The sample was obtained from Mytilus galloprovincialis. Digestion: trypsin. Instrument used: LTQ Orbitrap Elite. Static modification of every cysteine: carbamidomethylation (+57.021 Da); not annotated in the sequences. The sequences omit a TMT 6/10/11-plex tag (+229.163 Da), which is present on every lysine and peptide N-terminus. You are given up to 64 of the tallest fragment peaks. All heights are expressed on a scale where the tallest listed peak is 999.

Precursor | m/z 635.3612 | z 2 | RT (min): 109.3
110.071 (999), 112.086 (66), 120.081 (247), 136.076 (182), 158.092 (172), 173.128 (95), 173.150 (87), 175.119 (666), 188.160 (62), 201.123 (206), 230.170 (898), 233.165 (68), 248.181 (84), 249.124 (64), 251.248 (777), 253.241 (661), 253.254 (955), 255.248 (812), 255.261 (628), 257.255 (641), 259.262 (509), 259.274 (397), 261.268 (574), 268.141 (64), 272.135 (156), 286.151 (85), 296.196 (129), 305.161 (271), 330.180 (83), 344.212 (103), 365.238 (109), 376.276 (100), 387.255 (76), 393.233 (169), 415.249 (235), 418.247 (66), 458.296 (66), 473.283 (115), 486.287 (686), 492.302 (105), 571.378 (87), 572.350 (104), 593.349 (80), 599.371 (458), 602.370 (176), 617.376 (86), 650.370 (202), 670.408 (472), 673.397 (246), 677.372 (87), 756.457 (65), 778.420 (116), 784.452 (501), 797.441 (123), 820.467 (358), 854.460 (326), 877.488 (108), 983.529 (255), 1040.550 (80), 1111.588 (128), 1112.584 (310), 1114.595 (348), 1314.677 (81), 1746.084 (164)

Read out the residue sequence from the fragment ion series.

The 2+ precursor ion, m/z 635.3612, has neutral mass 1268.708 Da.

Start at 19.018 (water plus a proton) and follow the y series from the C-terminus:
y1 175.119: +156.101 = R
y ion 473.283: +298.164 = a gap, not read here
y ion 677.372: +204.089 = a gap consistent with F + G
y ion 778.420: +101.048 = T
y ion 877.488: +99.068 = V
Beyond the last y ion, up to the whole peptide (MH+): 392.23 = Y with the terminal +229.16

b ladder, starting at 1.007 for a proton, read from the N-terminus:
b1 393.233: +392.226 = Y with the terminal +229.16
b2 492.302: +99.069 = V
b3 593.349: +101.047 = T
b4 650.370: +57.021 = G
b5 797.441: +147.071 = F
b6 854.460: +57.019 = G
Remainder from the last b ion to MH+ minus water: 397.24 = a gap, not read here

Between the cleavages of b 854.460 and y 175.119, by the precursor mass: 241.14 = a gap consistent with L/I + Q

Putting the steps together: YVTGFG<gap 241.14>R. This is not a full sequence.

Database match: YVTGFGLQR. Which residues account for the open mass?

LQ accounts for the 241.14 gap (calc. 241.143).
The whole peptide comes to 1268.708 Da, against 1268.708 measured.

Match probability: 99%
Identified fragments:
112.086 R-NH3 immonium
120.081 F immonium
136.076 Y immonium
158.092 y1-NH3
175.119 y1
230.170 intact tag
286.151 y2-NH3
365.238 a1
393.233 b1
473.283 y4
492.302 b2
593.349 b3
650.370 b4
677.372 y6
778.420 y7
797.441 b5
854.460 b6
877.488 y8